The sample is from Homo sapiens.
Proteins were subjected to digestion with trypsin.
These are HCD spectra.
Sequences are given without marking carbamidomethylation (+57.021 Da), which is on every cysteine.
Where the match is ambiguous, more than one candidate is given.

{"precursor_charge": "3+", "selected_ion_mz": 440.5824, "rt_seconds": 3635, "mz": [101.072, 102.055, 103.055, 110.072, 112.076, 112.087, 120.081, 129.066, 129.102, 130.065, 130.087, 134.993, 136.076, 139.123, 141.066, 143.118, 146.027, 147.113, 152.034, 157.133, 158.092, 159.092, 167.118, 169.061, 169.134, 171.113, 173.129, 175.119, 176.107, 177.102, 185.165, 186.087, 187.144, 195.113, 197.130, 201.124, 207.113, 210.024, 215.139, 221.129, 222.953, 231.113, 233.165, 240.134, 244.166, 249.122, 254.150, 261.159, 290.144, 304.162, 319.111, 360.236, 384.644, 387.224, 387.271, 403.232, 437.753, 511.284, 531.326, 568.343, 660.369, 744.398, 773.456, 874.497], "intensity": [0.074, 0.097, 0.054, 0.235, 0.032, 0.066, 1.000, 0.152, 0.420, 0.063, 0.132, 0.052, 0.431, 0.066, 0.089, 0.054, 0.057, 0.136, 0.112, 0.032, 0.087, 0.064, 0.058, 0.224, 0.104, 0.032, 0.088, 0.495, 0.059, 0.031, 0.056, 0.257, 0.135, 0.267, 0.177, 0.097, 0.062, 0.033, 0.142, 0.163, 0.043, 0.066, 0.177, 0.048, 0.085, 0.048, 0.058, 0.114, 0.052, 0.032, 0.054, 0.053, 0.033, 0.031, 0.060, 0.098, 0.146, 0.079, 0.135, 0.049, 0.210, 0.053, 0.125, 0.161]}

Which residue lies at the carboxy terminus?
Arginine (R).

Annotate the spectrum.
175.119 (y(1)) | 290.144 (y(2)) | 403.232 (y(3)) | 531.326 (y(4)) | 773.456 (y(6)) | 387.224 (y(6)²⁺) | 874.497 (y(7)) | 437.753 (y(7)²⁺) | 511.284 (y(8)²⁺) | 186.087 (b(2)) | 660.369 (b(6)) | 169.061 (b(2)-NH3) | 158.092 (a(2)) | 101.072 (Q immonium) | 102.055 (E immonium) | 112.087 (R-NH3 immonium) | 120.081 (F immonium)

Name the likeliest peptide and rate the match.
GQIFTLEKLDR
Probability: 99%
Could also be: nothing close